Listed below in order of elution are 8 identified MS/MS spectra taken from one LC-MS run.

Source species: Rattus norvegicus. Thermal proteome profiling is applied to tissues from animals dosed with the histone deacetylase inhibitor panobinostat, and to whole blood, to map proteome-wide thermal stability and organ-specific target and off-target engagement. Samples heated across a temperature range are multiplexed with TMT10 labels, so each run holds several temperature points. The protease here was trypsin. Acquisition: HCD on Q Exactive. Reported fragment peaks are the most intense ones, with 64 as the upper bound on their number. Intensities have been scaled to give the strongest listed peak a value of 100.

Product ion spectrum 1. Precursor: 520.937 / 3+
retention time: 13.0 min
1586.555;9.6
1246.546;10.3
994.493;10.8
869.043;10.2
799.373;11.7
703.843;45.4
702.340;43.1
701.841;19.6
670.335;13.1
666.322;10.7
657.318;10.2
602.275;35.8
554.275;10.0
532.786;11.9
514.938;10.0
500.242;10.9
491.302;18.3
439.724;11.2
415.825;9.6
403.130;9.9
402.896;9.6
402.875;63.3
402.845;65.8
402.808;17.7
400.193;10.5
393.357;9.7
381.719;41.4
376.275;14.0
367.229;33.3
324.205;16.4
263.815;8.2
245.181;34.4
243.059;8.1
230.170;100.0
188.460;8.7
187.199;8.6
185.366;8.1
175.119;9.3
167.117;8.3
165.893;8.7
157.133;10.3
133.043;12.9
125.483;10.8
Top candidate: [TMT6plex]-HSSEEDRDK[TMT6plex]
Match confidence: 99%
Explained intensity: 33%
Bond coverage: 7 of 8
Precursor neutral mass: 1559.789 Da
Fragment matches:
1586.555;9.6 (n/a)
1246.546;10.3 (n/a)
994.493;10.8 (n/a)
869.043;10.2 (n/a)
799.373;11.7 (b5)
703.843;45.4 (n/a)
702.340;43.1 (n/a)
701.841;19.6 (n/a)
670.335;13.1 (b4)
666.322;10.7 (n/a)
657.318;10.2 (n/a)
602.275;35.8 (n/a)
554.275;10.0 (y7++)
532.786;11.9 (n/a)
514.938;10.0 (precursor-H2O+++)
500.242;10.9 (n/a)
491.302;18.3 (y2)
439.724;11.2 (n/a)
415.825;9.6 (n/a)
403.130;9.9 (n/a)
402.896;9.6 (n/a)
402.875;63.3 (n/a)
402.845;65.8 (n/a)
402.808;17.7 (n/a)
400.193;10.5 (b5++)
393.357;9.7 (n/a)
381.719;41.4 (y4++)
376.275;14.0 (y1)
367.229;33.3 (b1)
324.205;16.4 (y3++)
263.815;8.2 (n/a)
245.181;34.4 (n/a)
243.059;8.1 (n/a)
230.170;100.0 (whole tag)
188.460;8.7 (n/a)
187.199;8.6 (n/a)
185.366;8.1 (n/a)
175.119;9.3 (n/a)
167.117;8.3 (n/a)
165.893;8.7 (n/a)
157.133;10.3 (n/a)
133.043;12.9 (n/a)
125.483;10.8 (n/a)

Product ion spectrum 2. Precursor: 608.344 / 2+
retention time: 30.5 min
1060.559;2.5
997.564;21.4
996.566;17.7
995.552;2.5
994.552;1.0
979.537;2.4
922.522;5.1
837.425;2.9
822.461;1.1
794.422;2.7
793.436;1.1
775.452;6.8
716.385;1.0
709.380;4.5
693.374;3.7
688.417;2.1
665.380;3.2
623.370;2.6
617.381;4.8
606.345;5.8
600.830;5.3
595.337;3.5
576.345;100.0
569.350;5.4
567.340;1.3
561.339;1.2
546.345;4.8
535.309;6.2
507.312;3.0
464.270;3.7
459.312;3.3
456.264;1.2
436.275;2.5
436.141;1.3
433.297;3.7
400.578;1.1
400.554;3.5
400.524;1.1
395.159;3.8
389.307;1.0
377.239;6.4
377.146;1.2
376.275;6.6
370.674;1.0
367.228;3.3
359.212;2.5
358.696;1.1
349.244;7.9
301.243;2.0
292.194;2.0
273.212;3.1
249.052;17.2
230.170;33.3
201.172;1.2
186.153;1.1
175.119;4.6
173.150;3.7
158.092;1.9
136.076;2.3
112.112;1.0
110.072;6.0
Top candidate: [TMT6plex]-FSAASM[Oxidation]K[TMT6plex]
Match confidence: 90%
Explained intensity: 57%
Bond coverage: 6 of 6
Species: Rattus norvegicus
Precursor neutral mass: 1214.673 Da
Fragment matches:
1060.559;2.5 (n/a)
997.564;21.4 (n/a)
996.566;17.7 (n/a)
995.552;2.5 (n/a)
994.552;1.0 (n/a)
979.537;2.4 (n/a)
922.522;5.1 (n/a)
837.425;2.9 (n/a)
822.461;1.1 (n/a)
794.422;2.7 (n/a)
793.436;1.1 (n/a)
775.452;6.8 (y6-CH4SO)
716.385;1.0 (n/a)
709.380;4.5 (n/a)
693.374;3.7 (b5)
688.417;2.1 (y5-CH4SO)
665.380;3.2 (a5)
623.370;2.6 (n/a)
617.381;4.8 (y4-CH4SO)
606.345;5.8 (b4)
600.830;5.3 (n/a)
595.337;3.5 (n/a)
576.345;100.0 (precursor-CH4SO++)
569.350;5.4 (n/a)
567.340;1.3 (n/a)
561.339;1.2 (n/a)
546.345;4.8 (y3-CH4SO)
535.309;6.2 (b3)
507.312;3.0 (a3)
464.270;3.7 (b2)
459.312;3.3 (y2-CH4SO)
456.264;1.2 (n/a)
436.275;2.5 (a2)
436.141;1.3 (n/a)
433.297;3.7 (n/a)
400.578;1.1 (n/a)
400.554;3.5 (n/a)
400.524;1.1 (n/a)
395.159;3.8 (n/a)
389.307;1.0 (n/a)
377.239;6.4 (b1)
377.146;1.2 (n/a)
376.275;6.6 (y1)
370.674;1.0 (n/a)
367.228;3.3 (n/a)
359.212;2.5 (n/a)
358.696;1.1 (n/a)
349.244;7.9 (a1)
301.243;2.0 (n/a)
292.194;2.0 (n/a)
273.212;3.1 (n/a)
249.052;17.2 (n/a)
230.170;33.3 (whole tag)
201.172;1.2 (n/a)
186.153;1.1 (n/a)
175.119;4.6 (n/a)
173.150;3.7 (n/a)
158.092;1.9 (n/a)
136.076;2.3 (n/a)
112.112;1.0 (n/a)
110.072;6.0 (n/a)

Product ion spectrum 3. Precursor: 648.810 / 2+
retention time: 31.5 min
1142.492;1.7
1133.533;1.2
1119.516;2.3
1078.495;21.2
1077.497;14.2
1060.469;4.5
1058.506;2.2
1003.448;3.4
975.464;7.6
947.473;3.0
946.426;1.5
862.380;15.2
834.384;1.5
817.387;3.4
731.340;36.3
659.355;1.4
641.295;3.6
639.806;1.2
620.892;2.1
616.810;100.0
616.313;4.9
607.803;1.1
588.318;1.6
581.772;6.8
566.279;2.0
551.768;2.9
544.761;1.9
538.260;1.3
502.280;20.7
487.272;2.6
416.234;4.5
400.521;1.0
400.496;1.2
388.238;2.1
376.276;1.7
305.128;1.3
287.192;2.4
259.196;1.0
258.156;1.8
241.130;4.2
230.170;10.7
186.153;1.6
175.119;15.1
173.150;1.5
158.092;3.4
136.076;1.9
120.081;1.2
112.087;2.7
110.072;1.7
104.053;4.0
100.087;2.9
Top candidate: [TMT6plex]-GEAEDMLM[Oxidation]R
Match confidence: 99%
Explained intensity: 74%
Bond coverage: 8 of 8
Species: Rattus norvegicus
Precursor neutral mass: 1295.605 Da
Fragment matches:
1142.492;1.7 (n/a)
1133.533;1.2 (n/a)
1119.516;2.3 (n/a)
1078.495;21.2 (n/a)
1077.497;14.2 (n/a)
1060.469;4.5 (n/a)
1058.506;2.2 (b8-CH4SO)
1003.448;3.4 (n/a)
975.464;7.6 (b7)
947.473;3.0 (a7)
946.426;1.5 (y8-CH4SO)
862.380;15.2 (b6)
834.384;1.5 (a6)
817.387;3.4 (y7-CH4SO)
731.340;36.3 (b5)
659.355;1.4 (n/a)
641.295;3.6 (n/a)
639.806;1.2 (precursor-H2O++)
620.892;2.1 (n/a)
616.810;100.0 (precursor-CH4SO++)
616.313;4.9 (b4)
607.803;1.1 (n/a)
588.318;1.6 (a4)
581.772;6.8 (n/a)
566.279;2.0 (y4)
551.768;2.9 (n/a)
544.761;1.9 (n/a)
538.260;1.3 (n/a)
502.280;20.7 (y4-CH4SO)
487.272;2.6 (b3)
416.234;4.5 (b2)
400.521;1.0 (n/a)
400.496;1.2 (n/a)
388.238;2.1 (a2)
376.276;1.7 (n/a)
305.128;1.3 (y2-NH3)
287.192;2.4 (b1)
259.196;1.0 (a1)
258.156;1.8 (y2-CH4SO)
241.130;4.2 (n/a)
230.170;10.7 (whole tag)
186.153;1.6 (n/a)
175.119;15.1 (y1)
173.150;1.5 (n/a)
158.092;3.4 (y1-NH3)
136.076;1.9 (n/a)
120.081;1.2 (n/a)
112.087;2.7 (imm(R-NH3))
110.072;1.7 (n/a)
104.053;4.0 (imm(M))
100.087;2.9 (n/a)

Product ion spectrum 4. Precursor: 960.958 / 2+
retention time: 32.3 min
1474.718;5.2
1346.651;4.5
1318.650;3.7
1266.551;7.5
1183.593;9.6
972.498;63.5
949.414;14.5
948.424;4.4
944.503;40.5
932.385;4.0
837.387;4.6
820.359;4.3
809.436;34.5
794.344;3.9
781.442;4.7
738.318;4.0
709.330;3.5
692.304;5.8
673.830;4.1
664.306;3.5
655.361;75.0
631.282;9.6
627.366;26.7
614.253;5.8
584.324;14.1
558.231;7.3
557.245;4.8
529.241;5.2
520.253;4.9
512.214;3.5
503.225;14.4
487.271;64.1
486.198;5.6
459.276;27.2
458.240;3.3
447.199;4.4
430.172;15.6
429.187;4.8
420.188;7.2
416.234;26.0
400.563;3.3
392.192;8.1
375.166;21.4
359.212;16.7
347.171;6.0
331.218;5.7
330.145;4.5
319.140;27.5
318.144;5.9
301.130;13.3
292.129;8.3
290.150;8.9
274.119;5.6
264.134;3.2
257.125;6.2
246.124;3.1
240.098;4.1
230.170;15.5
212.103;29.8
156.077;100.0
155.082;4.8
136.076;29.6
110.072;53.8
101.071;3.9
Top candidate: [TMT6plex]-EGAPAPGYPNYQQYH
Match confidence: 99%
Explained intensity: 90%
Bond coverage: 12 of 14
Species: Rattus norvegicus
Precursor neutral mass: 1919.901 Da
Fragment matches:
1474.718;5.2 (b12)
1346.651;4.5 (b11)
1318.650;3.7 (n/a)
1266.551;7.5 (y10)
1183.593;9.6 (b10)
972.498;63.5 (b8)
949.414;14.5 (y7)
948.424;4.4 (n/a)
944.503;40.5 (a8)
932.385;4.0 (y7-NH3)
837.387;4.6 (n/a)
820.359;4.3 (n/a)
809.436;34.5 (b7)
794.344;3.9 (int PNYQQY)
781.442;4.7 (a7)
738.318;4.0 (y5)
709.330;3.5 (n/a)
692.304;5.8 (int PGYPNY)
673.830;4.1 (n/a)
664.306;3.5 (n/a)
655.361;75.0 (b5)
631.282;9.6 (int PNYQQ)
627.366;26.7 (a5)
614.253;5.8 (n/a)
584.324;14.1 (b4)
558.231;7.3 (y4-NH3)
557.245;4.8 (y4-H2O)
529.241;5.2 (int PGYPN)
520.253;4.9 (n/a)
512.214;3.5 (n/a)
503.225;14.4 (int PNYQ)
487.271;64.1 (b3)
486.198;5.6 (n/a)
459.276;27.2 (a3)
458.240;3.3 (n/a)
447.199;4.4 (y3)
430.172;15.6 (y3-NH3)
429.187;4.8 (y3-H2O)
420.188;7.2 (int YQQ)
416.234;26.0 (b2)
400.563;3.3 (n/a)
392.192;8.1 (n/a)
375.166;21.4 (int YPN)
359.212;16.7 (b1)
347.171;6.0 (n/a)
331.218;5.7 (a1)
330.145;4.5 (n/a)
319.140;27.5 (y2)
318.144;5.9 (int PGY)
301.130;13.3 (y2-H2O)
292.129;8.3 (int YQ)
290.150;8.9 (n/a)
274.119;5.6 (n/a)
264.134;3.2 (int YQ-CO)
257.125;6.2 (int QQ)
246.124;3.1 (n/a)
240.098;4.1 (n/a)
230.170;15.5 (whole tag)
212.103;29.8 (int PN)
156.077;100.0 (y1)
155.082;4.8 (int PG)
136.076;29.6 (imm(Y))
110.072;53.8 (imm(H))
101.071;3.9 (imm(Q))

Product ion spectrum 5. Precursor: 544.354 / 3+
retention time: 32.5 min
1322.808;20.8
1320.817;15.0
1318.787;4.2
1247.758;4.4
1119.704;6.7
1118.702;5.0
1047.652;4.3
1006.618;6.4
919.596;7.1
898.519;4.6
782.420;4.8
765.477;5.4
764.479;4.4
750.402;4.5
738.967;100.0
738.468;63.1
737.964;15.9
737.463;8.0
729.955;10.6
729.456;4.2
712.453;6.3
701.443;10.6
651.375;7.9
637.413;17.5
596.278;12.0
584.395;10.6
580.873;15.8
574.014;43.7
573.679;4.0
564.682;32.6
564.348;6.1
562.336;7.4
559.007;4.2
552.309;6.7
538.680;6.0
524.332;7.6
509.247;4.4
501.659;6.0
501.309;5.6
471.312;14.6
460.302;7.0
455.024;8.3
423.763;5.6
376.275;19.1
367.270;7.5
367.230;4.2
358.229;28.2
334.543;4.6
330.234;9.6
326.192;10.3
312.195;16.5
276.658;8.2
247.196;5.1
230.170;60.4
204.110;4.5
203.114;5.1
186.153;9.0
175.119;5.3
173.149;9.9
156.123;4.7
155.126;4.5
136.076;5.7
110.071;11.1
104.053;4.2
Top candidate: [TMT6plex]-QILQGEK[TMT6plex]K[TMT6plex]
Match confidence: 99%
Explained intensity: 29%
Bond coverage: 6 of 7
Precursor neutral mass: 1630.040 Da
Fragment matches:
1322.808;20.8 (n/a)
1320.817;15.0 (n/a)
1318.787;4.2 (n/a)
1247.758;4.4 (n/a)
1119.704;6.7 (n/a)
1118.702;5.0 (n/a)
1047.652;4.3 (y5)
1006.618;6.4 (n/a)
919.596;7.1 (y4)
898.519;4.6 (b6)
782.420;4.8 (n/a)
765.477;5.4 (n/a)
764.479;4.4 (n/a)
750.402;4.5 (n/a)
738.967;100.0 (n/a)
738.468;63.1 (n/a)
737.964;15.9 (n/a)
737.463;8.0 (n/a)
729.955;10.6 (n/a)
729.456;4.2 (n/a)
712.453;6.3 (b4)
701.443;10.6 (n/a)
651.375;7.9 (n/a)
637.413;17.5 (y7++)
596.278;12.0 (n/a)
584.395;10.6 (b3)
580.873;15.8 (y6++)
574.014;43.7 (n/a)
573.679;4.0 (n/a)
564.682;32.6 (n/a)
564.348;6.1 (n/a)
562.336;7.4 (n/a)
559.007;4.2 (n/a)
552.309;6.7 (n/a)
538.680;6.0 (precursor-NH3+++)
524.332;7.6 (y5++)
509.247;4.4 (n/a)
501.659;6.0 (n/a)
501.309;5.6 (n/a)
471.312;14.6 (b2)
460.302;7.0 (y4++)
455.024;8.3 (n/a)
423.763;5.6 (n/a)
376.275;19.1 (y1)
367.270;7.5 (y2++)
367.230;4.2 (n/a)
358.229;28.2 (b1)
334.543;4.6 (n/a)
330.234;9.6 (a1)
326.192;10.3 (n/a)
312.195;16.5 (n/a)
276.658;8.2 (n/a)
247.196;5.1 (n/a)
230.170;60.4 (whole tag)
204.110;4.5 (n/a)
203.114;5.1 (n/a)
186.153;9.0 (n/a)
175.119;5.3 (n/a)
173.149;9.9 (n/a)
156.123;4.7 (n/a)
155.126;4.5 (n/a)
136.076;5.7 (n/a)
110.071;11.1 (n/a)
104.053;4.2 (n/a)

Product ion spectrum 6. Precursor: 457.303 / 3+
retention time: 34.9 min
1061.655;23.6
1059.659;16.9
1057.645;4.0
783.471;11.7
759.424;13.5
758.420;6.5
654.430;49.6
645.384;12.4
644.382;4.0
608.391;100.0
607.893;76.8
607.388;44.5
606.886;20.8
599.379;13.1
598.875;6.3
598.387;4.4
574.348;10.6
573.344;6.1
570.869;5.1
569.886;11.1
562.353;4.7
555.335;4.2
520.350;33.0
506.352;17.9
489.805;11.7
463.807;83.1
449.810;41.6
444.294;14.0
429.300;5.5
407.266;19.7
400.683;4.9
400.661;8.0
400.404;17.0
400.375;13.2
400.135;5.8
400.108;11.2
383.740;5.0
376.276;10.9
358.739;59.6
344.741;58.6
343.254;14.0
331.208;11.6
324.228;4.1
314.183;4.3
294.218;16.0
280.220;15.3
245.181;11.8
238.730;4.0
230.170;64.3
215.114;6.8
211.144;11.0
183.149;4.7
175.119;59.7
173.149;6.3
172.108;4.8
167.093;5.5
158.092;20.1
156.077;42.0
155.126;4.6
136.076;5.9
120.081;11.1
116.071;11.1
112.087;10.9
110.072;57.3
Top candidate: [TMT6plex]-K[TMT6plex]EPLIVGR
Match confidence: 99%
Explained intensity: 38%
Bond coverage: 7 of 7
Species: Rattus norvegicus
Precursor neutral mass: 1368.887 Da
Fragment matches:
1061.655;23.6 (n/a)
1059.659;16.9 (n/a)
1057.645;4.0 (n/a)
783.471;11.7 (y7)
759.424;13.5 (n/a)
758.420;6.5 (n/a)
654.430;49.6 (y6)
645.384;12.4 (n/a)
644.382;4.0 (n/a)
608.391;100.0 (n/a)
607.893;76.8 (n/a)
607.388;44.5 (n/a)
606.886;20.8 (n/a)
599.379;13.1 (n/a)
598.875;6.3 (n/a)
598.387;4.4 (n/a)
574.348;10.6 (n/a)
573.344;6.1 (n/a)
570.869;5.1 (n/a)
569.886;11.1 (b6++)
562.353;4.7 (n/a)
555.335;4.2 (n/a)
520.350;33.0 (b5++)
506.352;17.9 (n/a)
489.805;11.7 (n/a)
463.807;83.1 (b4++)
449.810;41.6 (n/a)
444.294;14.0 (y4)
429.300;5.5 (n/a)
407.266;19.7 (b3++)
400.683;4.9 (n/a)
400.661;8.0 (n/a)
400.404;17.0 (n/a)
400.375;13.2 (n/a)
400.135;5.8 (n/a)
400.108;11.2 (n/a)
383.740;5.0 (n/a)
376.276;10.9 (n/a)
358.739;59.6 (b2++)
344.741;58.6 (n/a)
343.254;14.0 (n/a)
331.208;11.6 (y3)
324.228;4.1 (int PLI)
314.183;4.3 (y3-NH3)
294.218;16.0 (b1++)
280.220;15.3 (n/a)
245.181;11.8 (n/a)
238.730;4.0 (n/a)
230.170;64.3 (whole tag)
215.114;6.8 (y2-NH3)
211.144;11.0 (n/a)
183.149;4.7 (n/a)
175.119;59.7 (y1)
173.149;6.3 (n/a)
172.108;4.8 (n/a)
167.093;5.5 (n/a)
158.092;20.1 (y1-NH3)
156.077;42.0 (n/a)
155.126;4.6 (n/a)
136.076;5.9 (n/a)
120.081;11.1 (n/a)
116.071;11.1 (n/a)
112.087;10.9 (imm(R-NH3))
110.072;57.3 (n/a)

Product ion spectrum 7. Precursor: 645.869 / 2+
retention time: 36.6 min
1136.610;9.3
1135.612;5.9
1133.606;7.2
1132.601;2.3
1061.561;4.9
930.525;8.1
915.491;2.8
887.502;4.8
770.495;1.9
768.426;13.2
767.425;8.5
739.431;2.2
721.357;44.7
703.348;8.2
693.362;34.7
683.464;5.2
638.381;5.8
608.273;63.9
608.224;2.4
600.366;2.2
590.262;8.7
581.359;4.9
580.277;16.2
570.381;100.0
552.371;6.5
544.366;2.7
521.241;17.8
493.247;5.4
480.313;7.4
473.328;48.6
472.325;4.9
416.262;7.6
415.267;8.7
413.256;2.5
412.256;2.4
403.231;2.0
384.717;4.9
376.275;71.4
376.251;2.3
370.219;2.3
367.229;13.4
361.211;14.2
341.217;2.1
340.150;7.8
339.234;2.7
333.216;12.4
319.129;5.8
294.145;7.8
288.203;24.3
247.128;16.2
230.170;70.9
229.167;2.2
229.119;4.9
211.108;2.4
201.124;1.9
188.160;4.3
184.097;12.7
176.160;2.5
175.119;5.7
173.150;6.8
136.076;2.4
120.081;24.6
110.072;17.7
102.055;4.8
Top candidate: [TMT6plex]-MC[Carbamidomethyl]SIPPK[TMT6plex]
Match confidence: 99%
Explained intensity: 65%
Bond coverage: 6 of 6
Species: Rattus norvegicus
Precursor neutral mass: 1289.723 Da
Fragment matches:
1136.610;9.3 (n/a)
1135.612;5.9 (n/a)
1133.606;7.2 (n/a)
1132.601;2.3 (n/a)
1061.561;4.9 (n/a)
930.525;8.1 (y6)
915.491;2.8 (n/a)
887.502;4.8 (n/a)
770.495;1.9 (y5)
768.426;13.2 (n/a)
767.425;8.5 (n/a)
739.431;2.2 (n/a)
721.357;44.7 (b4)
703.348;8.2 (b4-H2O)
693.362;34.7 (a4)
683.464;5.2 (y4)
638.381;5.8 (n/a)
608.273;63.9 (b3)
608.224;2.4 (n/a)
600.366;2.2 (n/a)
590.262;8.7 (b3-H2O)
581.359;4.9 (n/a)
580.277;16.2 (a3)
570.381;100.0 (y3)
552.371;6.5 (y3-H2O)
544.366;2.7 (n/a)
521.241;17.8 (b2)
493.247;5.4 (a2)
480.313;7.4 (n/a)
473.328;48.6 (y2)
472.325;4.9 (n/a)
416.262;7.6 (n/a)
415.267;8.7 (n/a)
413.256;2.5 (n/a)
412.256;2.4 (n/a)
403.231;2.0 (n/a)
384.717;4.9 (n/a)
376.275;71.4 (y1)
376.251;2.3 (n/a)
370.219;2.3 (n/a)
367.229;13.4 (n/a)
361.211;14.2 (b1)
341.217;2.1 (n/a)
340.150;7.8 (n/a)
339.234;2.7 (n/a)
333.216;12.4 (a1)
319.129;5.8 (n/a)
294.145;7.8 (n/a)
288.203;24.3 (n/a)
247.128;16.2 (n/a)
230.170;70.9 (whole tag)
229.167;2.2 (n/a)
229.119;4.9 (n/a)
211.108;2.4 (n/a)
201.124;1.9 (int SI)
188.160;4.3 (n/a)
184.097;12.7 (n/a)
176.160;2.5 (n/a)
175.119;5.7 (n/a)
173.150;6.8 (n/a)
136.076;2.4 (n/a)
120.081;24.6 (n/a)
110.072;17.7 (n/a)
102.055;4.8 (n/a)

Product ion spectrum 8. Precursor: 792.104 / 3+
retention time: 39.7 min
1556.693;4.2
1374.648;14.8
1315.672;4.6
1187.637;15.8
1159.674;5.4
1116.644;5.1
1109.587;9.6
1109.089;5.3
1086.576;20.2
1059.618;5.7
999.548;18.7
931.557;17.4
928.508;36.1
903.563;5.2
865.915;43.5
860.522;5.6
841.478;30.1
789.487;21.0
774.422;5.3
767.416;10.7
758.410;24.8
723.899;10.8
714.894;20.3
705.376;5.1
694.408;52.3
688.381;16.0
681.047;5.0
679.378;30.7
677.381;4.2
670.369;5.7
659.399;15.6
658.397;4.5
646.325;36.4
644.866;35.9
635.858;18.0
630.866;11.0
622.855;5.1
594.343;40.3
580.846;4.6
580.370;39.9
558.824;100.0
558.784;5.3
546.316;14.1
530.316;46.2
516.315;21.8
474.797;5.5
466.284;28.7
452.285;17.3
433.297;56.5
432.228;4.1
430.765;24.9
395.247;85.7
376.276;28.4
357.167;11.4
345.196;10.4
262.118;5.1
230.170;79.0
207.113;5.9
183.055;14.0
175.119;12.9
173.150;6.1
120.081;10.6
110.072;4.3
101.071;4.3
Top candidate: [TMT6plex]-K[TMT6plex]SDAAQGATSASFNFGK[TMT6plex]
Match confidence: 99%
Explained intensity: 74%
Bond coverage: 14 of 16
Species: Rattus norvegicus
Precursor neutral mass: 2373.290 Da
Fragment matches:
1556.693;4.2 (n/a)
1374.648;14.8 (n/a)
1315.672;4.6 (n/a)
1187.637;15.8 (n/a)
1159.674;5.4 (n/a)
1116.644;5.1 (b7)
1109.587;9.6 (n/a)
1109.089;5.3 (n/a)
1086.576;20.2 (y8)
1059.618;5.7 (b6)
999.548;18.7 (y7)
931.557;17.4 (b5)
928.508;36.1 (y6)
903.563;5.2 (a5)
865.915;43.5 (n/a)
860.522;5.6 (b4)
841.478;30.1 (y5)
789.487;21.0 (b3)
774.422;5.3 (n/a)
767.416;10.7 (b12++)
758.410;24.8 (b12-H2O++)
723.899;10.8 (b11++)
714.894;20.3 (b11-H2O++)
705.376;5.1 (n/a)
694.408;52.3 (y4)
688.381;16.0 (b10++)
681.047;5.0 (n/a)
679.378;30.7 (b10-H2O++)
677.381;4.2 (y4-NH3)
670.369;5.7 (n/a)
659.399;15.6 (n/a)
658.397;4.5 (n/a)
646.325;36.4 (n/a)
644.866;35.9 (b9++)
635.858;18.0 (b9-H2O++)
630.866;11.0 (n/a)
622.855;5.1 (n/a)
594.343;40.3 (b8++)
580.846;4.6 (n/a)
580.370;39.9 (y3)
558.824;100.0 (b7++)
558.784;5.3 (n/a)
546.316;14.1 (n/a)
530.316;46.2 (b6++)
516.315;21.8 (n/a)
474.797;5.5 (n/a)
466.284;28.7 (b5++)
452.285;17.3 (n/a)
433.297;56.5 (y2)
432.228;4.1 (n/a)
430.765;24.9 (b4++)
395.247;85.7 (b3++)
376.276;28.4 (y1)
357.167;11.4 (n/a)
345.196;10.4 (n/a)
262.118;5.1 (int FN)
230.170;79.0 (whole tag)
207.113;5.9 (n/a)
183.055;14.0 (n/a)
175.119;12.9 (n/a)
173.150;6.1 (n/a)
120.081;10.6 (imm(F))
110.072;4.3 (n/a)
101.071;4.3 (imm(Q))